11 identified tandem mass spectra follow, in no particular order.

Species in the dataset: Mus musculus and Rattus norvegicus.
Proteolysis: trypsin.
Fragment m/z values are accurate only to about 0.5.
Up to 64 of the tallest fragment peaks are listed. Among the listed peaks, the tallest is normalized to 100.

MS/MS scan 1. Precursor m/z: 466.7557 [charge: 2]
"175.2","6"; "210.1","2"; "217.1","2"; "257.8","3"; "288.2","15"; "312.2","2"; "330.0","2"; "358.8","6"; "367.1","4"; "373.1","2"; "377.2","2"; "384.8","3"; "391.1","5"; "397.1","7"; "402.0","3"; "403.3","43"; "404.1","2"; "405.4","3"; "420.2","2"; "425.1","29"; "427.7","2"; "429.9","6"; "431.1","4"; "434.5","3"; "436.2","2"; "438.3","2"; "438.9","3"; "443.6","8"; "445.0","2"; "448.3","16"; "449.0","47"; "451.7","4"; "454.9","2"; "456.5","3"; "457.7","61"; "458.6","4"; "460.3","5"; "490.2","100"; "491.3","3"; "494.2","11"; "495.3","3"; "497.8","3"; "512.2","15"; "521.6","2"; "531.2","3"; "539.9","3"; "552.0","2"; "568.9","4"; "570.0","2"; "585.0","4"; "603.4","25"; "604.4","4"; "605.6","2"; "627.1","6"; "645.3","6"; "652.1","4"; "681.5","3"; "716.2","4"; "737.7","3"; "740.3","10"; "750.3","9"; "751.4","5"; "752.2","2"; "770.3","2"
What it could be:
1) ESILSDIR 0.99
Measured neutral mass: 931.497 Da
Identified fragments: 175.2 y_1 | 288.2 y_2 | 403.3 y_3 | 404.1 y_3 M+1 | 425.1 b_4-18 | 457.7 precursor-18^2 | 490.2 y_4 | 491.3 y_4 M+1 | 512.2 b_5-18 | 603.4 y_5 | 604.4 y_5 M+1 | 645.3 b_6 | 740.3 b_7-18

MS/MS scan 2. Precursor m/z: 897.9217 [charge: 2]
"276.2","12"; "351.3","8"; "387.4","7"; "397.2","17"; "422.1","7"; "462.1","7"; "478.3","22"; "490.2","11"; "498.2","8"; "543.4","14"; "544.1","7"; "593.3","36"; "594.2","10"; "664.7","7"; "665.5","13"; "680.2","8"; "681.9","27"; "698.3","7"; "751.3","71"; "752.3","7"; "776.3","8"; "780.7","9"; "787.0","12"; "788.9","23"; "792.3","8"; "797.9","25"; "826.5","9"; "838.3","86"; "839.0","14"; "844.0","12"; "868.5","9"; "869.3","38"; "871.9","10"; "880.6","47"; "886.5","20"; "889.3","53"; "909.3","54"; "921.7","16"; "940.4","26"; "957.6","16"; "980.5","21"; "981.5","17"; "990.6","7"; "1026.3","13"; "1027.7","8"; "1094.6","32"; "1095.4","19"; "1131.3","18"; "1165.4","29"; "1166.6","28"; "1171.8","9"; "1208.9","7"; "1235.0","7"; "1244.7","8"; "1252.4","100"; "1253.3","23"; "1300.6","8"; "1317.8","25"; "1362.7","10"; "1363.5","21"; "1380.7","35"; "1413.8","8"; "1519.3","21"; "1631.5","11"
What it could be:
1) LSTIQSANAASSADSDEK 0.99
Measured neutral mass: 1793.829 Da
Identified fragments: 276.2 y_2 | 387.4 a_4 | 397.2 b_4-18 | 478.3 y_4 | 543.4 b_5 | 593.3 y_5 | 594.2 y_5 M+1 | 681.9 y_14-18^2 | 751.3 y_7 | 752.3 y_7 M+1 | 788.9 y_16-18^2 | 797.9 y_16^2 | 838.3 y_8 | 868.5 b_9-18 | 886.5 b_9 | 889.3 precursor-18^2 | 909.3 y_9 | 940.4 b_10-17 | 957.6 b_10 | 980.5 y_10 | 1027.7 b_11-17 | 1094.6 y_11 | 1165.4 y_12 | 1252.4 y_13 | 1253.3 y_13 M+1 | 1300.6 b_14-17 | 1317.8 b_14 | 1362.7 y_14-18 | 1363.5 y_14-17 | 1380.7 y_14

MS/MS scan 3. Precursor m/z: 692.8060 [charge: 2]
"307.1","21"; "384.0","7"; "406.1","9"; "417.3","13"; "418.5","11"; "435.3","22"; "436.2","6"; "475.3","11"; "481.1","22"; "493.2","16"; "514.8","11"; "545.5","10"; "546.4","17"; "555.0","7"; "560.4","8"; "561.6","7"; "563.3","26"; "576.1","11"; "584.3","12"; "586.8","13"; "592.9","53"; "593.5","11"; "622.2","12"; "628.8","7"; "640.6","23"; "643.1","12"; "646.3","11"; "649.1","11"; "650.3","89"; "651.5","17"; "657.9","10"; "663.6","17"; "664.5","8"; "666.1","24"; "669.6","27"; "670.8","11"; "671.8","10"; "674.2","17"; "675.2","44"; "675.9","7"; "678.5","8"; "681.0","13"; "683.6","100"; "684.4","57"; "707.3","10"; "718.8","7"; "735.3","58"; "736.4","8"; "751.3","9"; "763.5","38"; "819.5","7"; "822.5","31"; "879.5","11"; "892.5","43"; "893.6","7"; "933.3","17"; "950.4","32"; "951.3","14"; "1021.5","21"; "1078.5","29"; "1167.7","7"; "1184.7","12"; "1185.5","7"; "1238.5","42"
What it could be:
1) AEYEELSQQC[Carbamidomethyl]K 0.99
Measured neutral mass: 1383.597 Da
Identified fragments: 307.1 y_2 | 417.3 y_3-18 | 435.3 y_3 | 436.2 y_3 M+1 | 475.3 b_4-18 | 493.2 b_4 | 546.4 y_4-17 | 563.3 y_4 | 592.9 y_9^2 | 622.2 b_5 | 650.3 y_5 | 651.5 y_5 M+1 | 683.6 precursor-18^2 | 735.3 b_6 | 736.4 b_6 M+1 | 763.5 y_6 | 822.5 b_7 | 892.5 y_7 | 893.6 y_7 M+1 | 950.4 b_8 | 951.3 b_8 M+1 | 1021.5 y_8 | 1078.5 b_9 | 1167.7 y_9-17 | 1184.7 y_9 | 1238.5 b_10

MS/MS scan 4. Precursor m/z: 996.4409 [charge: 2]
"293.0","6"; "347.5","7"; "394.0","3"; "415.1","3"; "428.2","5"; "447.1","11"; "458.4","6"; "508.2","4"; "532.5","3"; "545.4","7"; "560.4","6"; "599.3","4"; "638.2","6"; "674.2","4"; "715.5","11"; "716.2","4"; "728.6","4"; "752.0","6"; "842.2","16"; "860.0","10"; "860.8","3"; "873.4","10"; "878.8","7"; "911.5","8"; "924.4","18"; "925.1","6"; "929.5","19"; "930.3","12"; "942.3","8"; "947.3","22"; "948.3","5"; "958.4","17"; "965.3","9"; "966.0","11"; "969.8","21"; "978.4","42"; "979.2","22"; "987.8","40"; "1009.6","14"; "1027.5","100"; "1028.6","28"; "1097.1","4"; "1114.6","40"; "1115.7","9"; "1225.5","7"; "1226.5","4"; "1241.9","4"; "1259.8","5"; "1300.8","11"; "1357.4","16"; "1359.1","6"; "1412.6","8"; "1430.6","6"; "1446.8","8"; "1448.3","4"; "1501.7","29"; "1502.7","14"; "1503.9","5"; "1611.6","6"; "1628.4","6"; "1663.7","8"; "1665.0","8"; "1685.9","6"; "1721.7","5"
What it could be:
1) GSSC[Carbamidomethyl]VGSGGESPGGTGLSEGPR 0.99
Measured neutral mass: 1990.867 Da
Identified fragments: 458.4 y_4 | 545.4 y_5 | 674.2 b_8-18 | 715.5 y_7 | 860.0 b_10-18 | 873.4 y_9 | 924.4 y_20^2 | 947.3 b_11-18 | 948.3 b_11-18 M+1 | 965.3 b_11 | 987.8 precursor-18^2 | 1009.6 y_11-18 | 1027.5 y_11 | 1028.6 y_11 M+1 | 1114.6 y_12 | 1115.7 y_12 M+1 | 1225.5 y_13-18 | 1300.8 y_14 | 1357.4 y_15 | 1501.7 y_17 | 1502.7 y_17 M+1 | 1663.7 b_19

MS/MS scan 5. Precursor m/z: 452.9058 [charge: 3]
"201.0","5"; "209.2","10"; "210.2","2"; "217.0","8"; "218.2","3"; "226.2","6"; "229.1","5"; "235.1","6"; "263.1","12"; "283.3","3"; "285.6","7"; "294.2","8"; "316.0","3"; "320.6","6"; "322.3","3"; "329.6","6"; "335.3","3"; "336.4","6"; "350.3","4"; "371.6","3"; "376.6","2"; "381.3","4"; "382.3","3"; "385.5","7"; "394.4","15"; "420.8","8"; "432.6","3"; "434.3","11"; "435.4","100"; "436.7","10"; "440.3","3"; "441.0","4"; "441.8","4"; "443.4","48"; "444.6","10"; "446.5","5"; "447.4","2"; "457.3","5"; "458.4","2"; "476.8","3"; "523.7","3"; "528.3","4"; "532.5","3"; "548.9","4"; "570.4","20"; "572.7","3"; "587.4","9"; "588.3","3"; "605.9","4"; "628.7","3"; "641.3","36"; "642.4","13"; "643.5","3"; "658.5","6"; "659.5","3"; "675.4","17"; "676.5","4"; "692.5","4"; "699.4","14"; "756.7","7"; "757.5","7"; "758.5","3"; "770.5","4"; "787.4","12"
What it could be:
1) KSLEEAEIYFK 0.99
Measured neutral mass: 1355.696 Da
Identified fragments: 294.2 y_2 | 350.3 y_5^2 | 394.4 b_7^2 | 457.3 y_3 | 570.4 y_4 | 587.4 b_5 | 588.3 b_5 M+1 | 658.5 b_6 | 659.5 b_6 M+1 | 699.4 y_5 | 787.4 b_7

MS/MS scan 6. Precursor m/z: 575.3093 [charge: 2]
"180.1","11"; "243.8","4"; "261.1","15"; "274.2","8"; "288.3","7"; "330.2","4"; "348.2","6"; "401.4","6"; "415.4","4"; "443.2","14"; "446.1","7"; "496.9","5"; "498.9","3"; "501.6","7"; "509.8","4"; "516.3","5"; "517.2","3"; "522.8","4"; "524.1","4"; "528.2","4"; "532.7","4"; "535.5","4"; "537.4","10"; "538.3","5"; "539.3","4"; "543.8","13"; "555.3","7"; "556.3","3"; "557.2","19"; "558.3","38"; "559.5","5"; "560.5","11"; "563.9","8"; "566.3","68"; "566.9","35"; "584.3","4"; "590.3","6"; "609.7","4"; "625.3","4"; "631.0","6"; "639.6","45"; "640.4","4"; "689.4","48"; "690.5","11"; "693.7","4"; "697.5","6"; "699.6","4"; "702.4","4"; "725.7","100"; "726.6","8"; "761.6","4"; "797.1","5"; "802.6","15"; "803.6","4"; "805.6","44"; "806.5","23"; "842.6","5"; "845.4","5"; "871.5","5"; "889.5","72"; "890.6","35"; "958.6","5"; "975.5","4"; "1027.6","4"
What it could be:
1) LM[Oxidation]SIMGNVLR 0.99
Measured neutral mass: 1148.604 Da
Identified fragments: 261.1 b_2 | 288.3 y_2 | 330.2 b_3-18 | 348.2 b_3 | 443.2 b_4-18 | 558.3 y_5 | 559.5 y_5 M+1 | 566.3 precursor-18^2 | 689.4 y_6 | 690.5 y_6 M+1 | 802.6 y_7 | 803.6 y_7 M+1 | 845.4 b_8-17 | 871.5 y_8-18 | 889.5 y_8 | 890.6 y_8 M+1 | 958.6 b_9-17 | 975.5 b_9

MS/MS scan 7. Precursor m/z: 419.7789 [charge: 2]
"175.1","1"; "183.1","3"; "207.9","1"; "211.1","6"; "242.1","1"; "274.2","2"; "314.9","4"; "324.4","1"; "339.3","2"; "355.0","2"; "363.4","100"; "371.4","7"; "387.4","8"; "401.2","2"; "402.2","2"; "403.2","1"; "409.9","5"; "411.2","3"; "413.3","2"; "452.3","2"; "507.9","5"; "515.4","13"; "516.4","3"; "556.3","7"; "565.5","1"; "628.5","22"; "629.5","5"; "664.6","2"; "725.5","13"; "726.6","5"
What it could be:
1) IPLQIVR 0.99
Measured neutral mass: 837.543 Da
Identified fragments: 183.1 a_2 | 211.1 b_2 | 314.9 y_5^2 | 363.4 y_6^2 | 387.4 y_3 | 452.3 b_4 | 515.4 y_4 | 516.4 y_4 M+1 | 565.5 b_5 | 628.5 y_5 | 629.5 y_5 M+1 | 725.5 y_6 | 726.6 y_6 M+1

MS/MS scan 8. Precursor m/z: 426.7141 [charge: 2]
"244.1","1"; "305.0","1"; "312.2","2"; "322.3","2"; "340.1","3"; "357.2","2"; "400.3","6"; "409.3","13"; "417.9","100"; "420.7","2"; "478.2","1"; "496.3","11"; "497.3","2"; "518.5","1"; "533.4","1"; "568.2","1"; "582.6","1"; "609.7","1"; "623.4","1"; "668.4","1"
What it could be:
1) QDISSFR 0.95
Measured neutral mass: 851.414 Da
Identified fragments: 322.3 y_2 | 340.1 b_3-17 | 409.3 y_3 | 417.9 precursor-18^2 | 496.3 y_4 | 497.3 y_4 M+1

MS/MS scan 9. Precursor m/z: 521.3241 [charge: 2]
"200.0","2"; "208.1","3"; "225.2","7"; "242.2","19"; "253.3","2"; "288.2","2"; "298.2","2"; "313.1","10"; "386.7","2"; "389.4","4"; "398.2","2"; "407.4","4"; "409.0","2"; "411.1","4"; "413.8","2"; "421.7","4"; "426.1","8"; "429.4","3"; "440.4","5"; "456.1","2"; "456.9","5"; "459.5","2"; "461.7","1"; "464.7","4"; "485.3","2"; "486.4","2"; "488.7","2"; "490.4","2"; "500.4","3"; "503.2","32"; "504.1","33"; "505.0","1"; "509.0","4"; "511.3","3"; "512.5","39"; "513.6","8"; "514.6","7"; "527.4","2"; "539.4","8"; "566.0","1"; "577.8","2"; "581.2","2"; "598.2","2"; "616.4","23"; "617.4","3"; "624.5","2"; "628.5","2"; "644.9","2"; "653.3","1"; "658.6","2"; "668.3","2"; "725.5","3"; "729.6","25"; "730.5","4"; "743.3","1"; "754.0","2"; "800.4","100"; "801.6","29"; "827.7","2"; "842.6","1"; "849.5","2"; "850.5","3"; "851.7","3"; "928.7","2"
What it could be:
1) LQALLNTLR 0.99
Measured neutral mass: 1040.634 Da
Identified fragments: 225.2 b_2-17 | 242.2 b_2 | 313.1 b_3 | 389.4 y_3 | 426.1 b_4 | 485.3 y_4-18 | 503.2 y_4 | 512.5 precursor-18^2 | 539.4 b_5 | 616.4 y_5 | 617.4 y_5 M+1 | 729.6 y_6 | 730.5 y_6 M+1 | 800.4 y_7 | 801.6 y_7 M+1 | 850.5 b_8-17 | 928.7 y_8

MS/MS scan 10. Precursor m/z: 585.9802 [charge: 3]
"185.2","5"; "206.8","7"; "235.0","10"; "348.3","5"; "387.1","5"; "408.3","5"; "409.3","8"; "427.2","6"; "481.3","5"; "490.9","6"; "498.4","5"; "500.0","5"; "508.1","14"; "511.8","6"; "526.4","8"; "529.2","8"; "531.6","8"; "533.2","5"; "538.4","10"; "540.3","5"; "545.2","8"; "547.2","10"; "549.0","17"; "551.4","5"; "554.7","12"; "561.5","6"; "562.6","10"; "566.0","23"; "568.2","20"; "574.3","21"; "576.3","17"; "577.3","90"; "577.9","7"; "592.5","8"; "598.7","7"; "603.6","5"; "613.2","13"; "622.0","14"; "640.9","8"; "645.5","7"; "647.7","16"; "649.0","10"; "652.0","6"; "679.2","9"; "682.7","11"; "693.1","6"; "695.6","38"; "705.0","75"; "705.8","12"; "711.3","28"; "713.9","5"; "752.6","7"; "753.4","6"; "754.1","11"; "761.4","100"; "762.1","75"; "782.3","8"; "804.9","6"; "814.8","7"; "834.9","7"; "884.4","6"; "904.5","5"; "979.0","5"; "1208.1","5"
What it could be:
1) AYLNAVEKGDYASVKK 0.99
Measured neutral mass: 1754.919 Da
Identified fragments: 235.0 b_2 | 498.4 y_9^2 | 508.1 y_14^3 | 531.6 b_10^2 | 533.2 b_5 | 562.6 y_15^3 or y_10^2 | 613.2 b_11^2 | 647.7 y_12^2 | 695.6 y_6 | 705.0 y_13^2 | 761.4 b_7 or y_14^2

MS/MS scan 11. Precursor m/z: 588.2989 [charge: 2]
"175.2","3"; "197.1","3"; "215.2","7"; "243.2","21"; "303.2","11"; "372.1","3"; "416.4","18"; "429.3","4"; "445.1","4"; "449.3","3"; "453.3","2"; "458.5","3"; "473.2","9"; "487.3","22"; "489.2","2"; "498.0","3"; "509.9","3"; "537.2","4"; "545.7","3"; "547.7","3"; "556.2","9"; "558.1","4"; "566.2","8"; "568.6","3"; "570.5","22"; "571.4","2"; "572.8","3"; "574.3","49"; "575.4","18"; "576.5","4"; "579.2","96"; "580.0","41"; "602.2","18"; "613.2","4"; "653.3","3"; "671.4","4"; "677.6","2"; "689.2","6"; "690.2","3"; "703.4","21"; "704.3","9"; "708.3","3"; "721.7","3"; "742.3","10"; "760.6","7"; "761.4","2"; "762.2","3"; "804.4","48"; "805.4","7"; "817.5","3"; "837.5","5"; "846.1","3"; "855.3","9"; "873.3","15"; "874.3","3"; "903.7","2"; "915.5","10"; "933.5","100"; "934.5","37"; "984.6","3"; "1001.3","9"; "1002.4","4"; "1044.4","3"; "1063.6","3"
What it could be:
1) IEETESALQR 0.99
Measured neutral mass: 1174.583 Da
Identified fragments: 175.2 y_1 | 215.2 a_2 | 243.2 b_2 | 303.2 y_2 | 372.1 b_3 | 416.4 y_3 | 445.1 a_4 | 473.2 b_4 | 487.3 y_4 | 574.3 y_5 | 575.4 y_5 M+1 | 579.2 precursor-18^2 | 602.2 b_5 | 671.4 b_6-18 | 689.2 b_6 | 690.2 b_6 M+1 | 703.4 y_6 | 704.3 y_6 M+1 | 742.3 b_7-18 | 804.4 y_7 | 805.4 y_7 M+1 | 855.3 b_8-18 | 873.3 b_8 | 874.3 b_8 M+1 | 915.5 y_8-18 | 933.5 y_8 | 934.5 y_8 M+1 | 1044.4 y_9-18